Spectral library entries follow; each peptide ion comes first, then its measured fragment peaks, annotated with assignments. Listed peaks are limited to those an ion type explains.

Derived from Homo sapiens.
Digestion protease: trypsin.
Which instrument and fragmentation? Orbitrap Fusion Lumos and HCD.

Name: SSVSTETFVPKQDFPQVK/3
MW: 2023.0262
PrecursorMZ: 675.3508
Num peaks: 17
120.080 242 imm F
129.102 214 y1-H2O
147.076 189 a2
147.112 158 y1
175.071 387 b2
256.129 388 b3-H2O
471.292 226 y4
543.799 223 y9²⁺
617.326 155 y16³⁺
618.361 273 y5
637.330 332 b12-H2O²⁺
666.862 268 y11²⁺
717.391 149 y12²⁺
832.437 242 y14²⁺
875.954 726 y15²⁺
925.486 245 y16²⁺
1086.593 999 y9
Probability correct: 0.99